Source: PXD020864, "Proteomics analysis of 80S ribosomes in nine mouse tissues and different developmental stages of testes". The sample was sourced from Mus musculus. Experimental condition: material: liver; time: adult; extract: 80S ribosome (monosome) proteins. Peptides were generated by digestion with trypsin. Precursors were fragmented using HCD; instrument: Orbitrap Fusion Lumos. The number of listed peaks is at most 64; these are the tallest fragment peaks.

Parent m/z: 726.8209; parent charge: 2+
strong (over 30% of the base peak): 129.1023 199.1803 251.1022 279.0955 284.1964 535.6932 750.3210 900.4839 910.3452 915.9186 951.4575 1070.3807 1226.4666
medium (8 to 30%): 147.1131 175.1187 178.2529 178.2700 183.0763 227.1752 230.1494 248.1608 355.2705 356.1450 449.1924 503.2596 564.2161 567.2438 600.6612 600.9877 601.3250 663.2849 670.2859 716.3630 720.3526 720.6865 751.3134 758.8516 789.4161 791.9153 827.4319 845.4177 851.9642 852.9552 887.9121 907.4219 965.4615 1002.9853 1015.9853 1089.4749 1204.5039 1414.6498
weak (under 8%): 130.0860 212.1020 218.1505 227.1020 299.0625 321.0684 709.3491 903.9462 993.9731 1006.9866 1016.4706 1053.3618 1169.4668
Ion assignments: 175.1187: y1 +R, 449.1924: y3 +NC[+57.0215], 564.2161: y4 +D, 663.2849: y5 +V, 750.3210: y6 +S, 910.3452: y7 +C[+57.0215], 1070.3807: y8 +C[+57.0215], 535.6932: y8++, 1226.4666: y10 +GV, 670.2859: y11++ +L, 227.1752: b2 +LL, 284.1964: b3 +G, 1053.3618: y8-NH3, 199.1803: a2, 321.0684: C[+57.0215]C[+57.0215] internal
Top candidate: LLGVC[+57.0215]C[+57.0215]SVDNC[+57.0215]R
How sure: high
Chemical formula: C56H97N19O20S3; Theoretical neutral mass: 1451.6319 Da; Intensity explained: 41%; Backbone bonds with an ion: 10 of 11; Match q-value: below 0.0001; Organism: Mus musculus; Order not shown by the fragments: N10-C11